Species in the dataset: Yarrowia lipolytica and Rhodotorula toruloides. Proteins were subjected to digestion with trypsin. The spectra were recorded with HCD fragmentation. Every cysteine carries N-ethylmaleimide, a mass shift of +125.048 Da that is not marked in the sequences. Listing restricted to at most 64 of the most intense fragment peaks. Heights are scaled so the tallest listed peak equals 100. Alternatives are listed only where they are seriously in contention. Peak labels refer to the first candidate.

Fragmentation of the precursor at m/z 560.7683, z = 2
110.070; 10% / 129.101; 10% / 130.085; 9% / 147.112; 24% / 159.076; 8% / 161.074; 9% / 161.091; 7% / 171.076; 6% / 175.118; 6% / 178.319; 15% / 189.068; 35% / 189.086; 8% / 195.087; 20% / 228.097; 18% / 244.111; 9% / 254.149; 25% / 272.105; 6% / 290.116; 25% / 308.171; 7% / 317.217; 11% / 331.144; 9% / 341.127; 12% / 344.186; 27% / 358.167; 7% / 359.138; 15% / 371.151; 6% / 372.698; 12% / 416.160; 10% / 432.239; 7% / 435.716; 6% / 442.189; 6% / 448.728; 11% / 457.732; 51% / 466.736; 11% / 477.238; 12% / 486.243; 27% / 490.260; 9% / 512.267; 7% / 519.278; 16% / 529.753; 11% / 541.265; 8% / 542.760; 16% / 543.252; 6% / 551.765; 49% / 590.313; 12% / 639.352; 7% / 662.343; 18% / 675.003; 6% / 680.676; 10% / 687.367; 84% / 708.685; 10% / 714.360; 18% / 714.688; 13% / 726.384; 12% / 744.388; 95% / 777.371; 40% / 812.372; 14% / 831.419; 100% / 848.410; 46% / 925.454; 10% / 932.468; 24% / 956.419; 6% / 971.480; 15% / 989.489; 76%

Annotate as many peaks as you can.
129.101 [y1-H2O] | 130.085 [y1-NH3] | 147.112 [y1] | 161.074 [a2] | 161.091 [internal TS-CO] | 171.076 [internal TS-H2O] | 189.068 [b2] | 189.086 [internal TS] | 272.105 [b3-H2O] | 290.116 [b3] | 317.217 [y3] | 344.186 [y7^2] | 359.138 [b4-H2O] | 372.698 [y8^2] | 416.160 [b5-H2O] | 457.732 [y10-H2O^2] | 466.736 [y10^2] | 486.243 [y11-H2O^2] | 519.278 [y5] | 551.765 [precursor-H2O^2] | 590.313 [y6] | 687.367 [y7] | 726.384 [y8-H2O] | 744.388 [y8] | 831.419 [y9] | 932.468 [y10] | 956.419 [b11-H2O] | 971.480 [y11-H2O] | 989.489 [y11]

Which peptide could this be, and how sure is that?
  MGTSGPASDAVK, high, 99%
Likely also present: GTIADATGSAQK (2+, m/z 560.28): 159.076 [b2] | 490.260 [y5] | 662.343 [y7] | 777.371 [y8] | 848.410 [y9]